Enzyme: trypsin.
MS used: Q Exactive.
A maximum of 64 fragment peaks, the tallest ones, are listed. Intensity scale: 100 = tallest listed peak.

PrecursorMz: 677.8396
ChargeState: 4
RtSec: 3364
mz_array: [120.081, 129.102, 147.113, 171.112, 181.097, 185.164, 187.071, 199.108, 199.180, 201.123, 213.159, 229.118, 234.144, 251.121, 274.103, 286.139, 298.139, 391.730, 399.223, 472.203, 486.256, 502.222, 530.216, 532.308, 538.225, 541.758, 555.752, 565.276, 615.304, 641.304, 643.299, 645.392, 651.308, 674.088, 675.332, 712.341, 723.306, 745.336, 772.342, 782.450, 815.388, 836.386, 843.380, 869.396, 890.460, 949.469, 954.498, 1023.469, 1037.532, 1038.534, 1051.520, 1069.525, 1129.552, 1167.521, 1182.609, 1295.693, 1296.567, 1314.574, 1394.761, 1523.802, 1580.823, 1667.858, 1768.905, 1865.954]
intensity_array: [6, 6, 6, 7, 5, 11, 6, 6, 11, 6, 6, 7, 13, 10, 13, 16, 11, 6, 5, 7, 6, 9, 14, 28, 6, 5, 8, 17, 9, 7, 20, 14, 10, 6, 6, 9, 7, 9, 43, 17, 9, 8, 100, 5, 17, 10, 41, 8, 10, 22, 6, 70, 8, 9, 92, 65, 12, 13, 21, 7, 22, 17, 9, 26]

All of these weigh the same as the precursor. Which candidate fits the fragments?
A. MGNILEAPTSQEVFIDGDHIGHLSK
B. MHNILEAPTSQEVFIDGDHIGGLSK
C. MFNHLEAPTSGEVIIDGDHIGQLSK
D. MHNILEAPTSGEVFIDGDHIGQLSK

Best fit: C

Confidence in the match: almost certain
Marked peaks: {"147.113": "y1 +K", "234.144": "y2 +S", "532.308": "y5 +GQL", "645.392": "y6 +I", "782.450": "y7 +H", "391.730": "y7^2", "954.498": "y9 +GD", "1069.525": "y10 +D", "1182.609": "y11 +I", "1295.693": "y12 +I", "1394.761": "y13 +V", "1523.802": "y14 +E", "1580.823": "y15 +G", "1667.858": "y16 +S", "1768.905": "y17 +T", "1865.954": "y18 +P", "530.216": "b4", "643.299": "b5 +L", "772.342": "b6 +E", "843.380": "b7 +A", "1314.574": "b12", "129.102": "y1-H2O", "1051.520": "y10-H2O", "1023.469": "b9-H2O", "555.752": "b10-H2O^2", "1167.521": "b11-H2O", "1296.567": "b12-H2O", "251.121": "a2", "502.222": "a4", "615.304": "a5", "815.388": "a7", "171.112": "int. IG", "181.097": "int. PT-H2O", "185.164": "int. VI-CO", "187.071": "int. GE", "199.108": "int. PT", "201.123": "int. LS", "213.159": "int. VI", "229.118": "int. EV", "274.103": "int. SGE", "286.139": "int. PTS", "298.139": "int. EAP", "399.223": "int. GEVI", "472.203": "int. PTSGE", "120.081": "imm(F)"}